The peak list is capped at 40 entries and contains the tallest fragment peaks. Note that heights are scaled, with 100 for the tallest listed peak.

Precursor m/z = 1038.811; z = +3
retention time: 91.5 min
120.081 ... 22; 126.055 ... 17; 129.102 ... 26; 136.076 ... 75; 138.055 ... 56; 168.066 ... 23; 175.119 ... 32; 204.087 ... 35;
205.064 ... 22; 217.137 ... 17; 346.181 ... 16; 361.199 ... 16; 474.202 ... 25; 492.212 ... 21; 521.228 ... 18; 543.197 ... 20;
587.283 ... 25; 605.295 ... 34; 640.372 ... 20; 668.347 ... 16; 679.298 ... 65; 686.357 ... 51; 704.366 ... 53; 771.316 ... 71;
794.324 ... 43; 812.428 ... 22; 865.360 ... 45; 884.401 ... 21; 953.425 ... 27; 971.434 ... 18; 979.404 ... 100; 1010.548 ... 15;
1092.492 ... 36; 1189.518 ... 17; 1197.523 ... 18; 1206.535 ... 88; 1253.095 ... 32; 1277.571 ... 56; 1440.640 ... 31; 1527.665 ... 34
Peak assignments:
175.12,y1+ +R
361.20,y2+ +W
521.23,y3+ +C[Carbamidomethyl]
679.30,y5+ +GT
794.32,y6+ +D
865.36,y7+ +A
979.40,y8+ +N
1092.49,y9+ +L
1206.54,y10+ +N
1277.57,y11+ +A
1440.64,y12+ +Y
1527.67,y13+ +S
205.06,b2+ +M[Oxidation]G
492.21,b5+ +TSV
605.30,b6+ +I
704.37,b7+ +V
1189.52,y10-NH3+
1197.52,y22-NH3++
474.20,b5-H2O+
587.28,b6-H2O+
686.36,b7-H2O+
136.08,Y immonium
Candidates:
1) M[Oxidation]GTSVIVPTDGGDLDLSYANLNADGTC[Carbamidomethyl]WR: 99%
PTMs: oxidation on M1 and carbamidomethylation on C27; Chemical formula: C131H204N36O48S2; Monoisotopic mass: 3113.4070 Da; Source protein: Lipocalin (LIPO, E6ZIH5); Protein positions: 58-86; Precursor neutral mass: 3113.411 Da; Stretches of unproven order: M1-G2, T3-V5, P8-L16, G25-T26

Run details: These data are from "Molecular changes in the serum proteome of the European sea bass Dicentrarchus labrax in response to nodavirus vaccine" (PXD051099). The sample was taken from Dicentrarchus labrax. The sample: material: blood serum. Protease: trypsin. Acquisition instrument: Orbitrap Exploris 480.